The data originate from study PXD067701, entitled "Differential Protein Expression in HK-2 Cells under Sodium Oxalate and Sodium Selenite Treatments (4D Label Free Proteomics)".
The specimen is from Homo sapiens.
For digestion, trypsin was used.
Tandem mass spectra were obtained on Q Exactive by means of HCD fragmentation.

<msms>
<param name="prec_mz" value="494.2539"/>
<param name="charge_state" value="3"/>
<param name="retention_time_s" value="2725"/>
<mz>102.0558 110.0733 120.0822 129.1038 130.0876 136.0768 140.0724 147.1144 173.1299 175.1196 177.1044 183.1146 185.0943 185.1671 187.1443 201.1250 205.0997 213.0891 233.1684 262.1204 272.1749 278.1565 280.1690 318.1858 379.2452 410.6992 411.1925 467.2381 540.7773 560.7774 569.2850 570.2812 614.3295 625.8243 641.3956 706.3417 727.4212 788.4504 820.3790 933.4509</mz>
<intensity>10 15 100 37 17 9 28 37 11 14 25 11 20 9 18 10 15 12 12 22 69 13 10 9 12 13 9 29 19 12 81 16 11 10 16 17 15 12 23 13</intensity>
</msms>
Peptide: ETLGFLNHYQMK, very strong, 99%
Error: +14.7 ppm
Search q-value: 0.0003
From protein: Heterogeneous nuclear ribonucleoprotein L (HNRNPL, P14866)
Precursor neutral mass: 1479.740 Da
Peptide ends: one end was not made by the enzyme
Order not fixed by the main ion series: E1-T2, L3-G4, Y9-Q10
Labelled peaks:
- 102.0558: a1
- 110.0733: Imm-H
- 120.0822: Imm-F
- 129.1038: y1-H2O
- 130.0876: y1-NH3
- 136.0768: Imm-Y
- 147.1144: y1
- 177.1044: int. GF-CO
- 205.0997: int. GF
- 213.0891: b2-H2O
- 278.1565: y2
- 318.1858: int. LGF
- 410.6992: y6^2
- 467.2381: y7^2
- 540.7773: y8^2
- 560.7774: y9-NH3^2
- 569.2850: y4
- 625.8243: y10^2
- 706.3417: y5
- 820.3790: y6
- 933.4509: y7